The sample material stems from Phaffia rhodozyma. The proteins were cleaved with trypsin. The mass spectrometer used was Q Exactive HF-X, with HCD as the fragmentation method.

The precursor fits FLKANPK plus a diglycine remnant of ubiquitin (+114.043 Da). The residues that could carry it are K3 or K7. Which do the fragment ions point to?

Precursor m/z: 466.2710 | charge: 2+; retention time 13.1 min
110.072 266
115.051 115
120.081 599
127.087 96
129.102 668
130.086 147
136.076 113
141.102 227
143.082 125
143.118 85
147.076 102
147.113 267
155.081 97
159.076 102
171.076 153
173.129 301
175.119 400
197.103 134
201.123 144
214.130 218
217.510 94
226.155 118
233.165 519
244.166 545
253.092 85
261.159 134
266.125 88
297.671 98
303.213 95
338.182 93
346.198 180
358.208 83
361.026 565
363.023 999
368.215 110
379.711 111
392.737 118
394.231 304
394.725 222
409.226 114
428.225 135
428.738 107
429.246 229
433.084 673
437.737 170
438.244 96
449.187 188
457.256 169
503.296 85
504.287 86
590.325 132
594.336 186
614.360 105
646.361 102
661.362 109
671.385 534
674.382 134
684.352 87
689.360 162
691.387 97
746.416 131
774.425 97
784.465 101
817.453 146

The location is K3: FLK[GG]ANPK. On the basis of y1 at 147.113, y2 at 244.166 and y4 at 429.246, the site that fits is K3, not K7.

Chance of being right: 99%
Matched peaks: y1 +K at 147.113 | y2 +P at 244.166 | y3 +N at 358.208 | y4 +A at 429.246 | y5 +K[GG] at 671.385 | y6 +L at 784.465 | y6++ at 392.737 | b2 +FL at 261.159 | b3 +K[GG] at 503.296 | y1-H2O at 129.102 | y1-NH3 at 130.086 | y2-H2O at 226.155 | a2 at 233.165 | internal K[GG]AN at 428.225 | imm F at 120.081